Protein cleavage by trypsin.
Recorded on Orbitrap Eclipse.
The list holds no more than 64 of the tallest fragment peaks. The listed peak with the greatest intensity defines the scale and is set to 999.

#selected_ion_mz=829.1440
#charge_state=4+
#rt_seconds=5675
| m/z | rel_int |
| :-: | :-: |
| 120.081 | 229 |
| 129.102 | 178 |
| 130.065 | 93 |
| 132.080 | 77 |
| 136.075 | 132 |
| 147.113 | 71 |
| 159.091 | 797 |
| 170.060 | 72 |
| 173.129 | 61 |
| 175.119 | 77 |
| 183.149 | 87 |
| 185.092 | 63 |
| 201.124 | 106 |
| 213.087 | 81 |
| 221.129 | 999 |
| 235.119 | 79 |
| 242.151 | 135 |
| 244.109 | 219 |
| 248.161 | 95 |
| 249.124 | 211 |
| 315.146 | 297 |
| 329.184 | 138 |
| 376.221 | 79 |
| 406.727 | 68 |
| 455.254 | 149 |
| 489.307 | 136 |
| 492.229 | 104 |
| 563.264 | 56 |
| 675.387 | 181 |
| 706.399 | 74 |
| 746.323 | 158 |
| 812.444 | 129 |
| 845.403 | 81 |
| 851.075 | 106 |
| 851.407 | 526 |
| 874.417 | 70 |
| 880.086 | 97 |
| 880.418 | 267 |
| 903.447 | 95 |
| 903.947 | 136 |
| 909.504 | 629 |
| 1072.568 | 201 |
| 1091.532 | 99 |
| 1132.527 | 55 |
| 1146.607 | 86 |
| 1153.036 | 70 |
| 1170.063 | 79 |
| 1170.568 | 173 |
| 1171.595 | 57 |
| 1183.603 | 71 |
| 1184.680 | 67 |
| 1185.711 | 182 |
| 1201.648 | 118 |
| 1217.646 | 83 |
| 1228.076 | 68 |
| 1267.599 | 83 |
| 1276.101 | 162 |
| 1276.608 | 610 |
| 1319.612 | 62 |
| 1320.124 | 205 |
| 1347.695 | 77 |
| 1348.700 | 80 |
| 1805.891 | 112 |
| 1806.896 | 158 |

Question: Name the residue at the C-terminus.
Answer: Lysine, K.

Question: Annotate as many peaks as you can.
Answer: 147.113 y1, 248.161 y2, 376.221 y3, 489.307 y4, 675.387 y5, 812.444 y6, 406.727 y6++, 909.504 y7, 455.254 y7++, 1072.568 y8, 1347.695 y10, 1805.891 y14, 903.447 y14++, 1170.063 y19++, 1276.101 y21++, 851.075 y21+++, 1319.612 y22++, 880.086 y22+++, 249.124 b2, 492.229 b4, 563.264 b5, 880.418 b23+++, 129.102 y1-H2O, 1183.603 y9-NH3, 1132.527 y18-H2O++, 1267.599 y21-NH3++, 845.403 b16-NH3++, 221.129 a2, 173.129 internal LS-CO, 185.092 internal SP, 201.124 internal LS, 213.087 internal PD, 235.119 internal PH, 242.151 internal LQ, 244.109 internal WG, 315.146 internal WGA, 329.184 internal GALS, 120.081 immonium F, 136.075 immonium Y, 159.091 immonium W, 903.947 y14++ isotope, 1170.568 y19++ isotope, 1348.700 y10 isotope, 1806.896 y14 isotope

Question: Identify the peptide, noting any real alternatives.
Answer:
- TFWGALSPDGTSC(cam)KPTMEFQYPHWLQTK | high

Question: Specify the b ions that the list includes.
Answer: b2, b4, b5 and b23.

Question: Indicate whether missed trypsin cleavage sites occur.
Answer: There are none.

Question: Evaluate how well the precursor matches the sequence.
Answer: The error is +2.9 ppm, given a calculated m/z of 829.1416.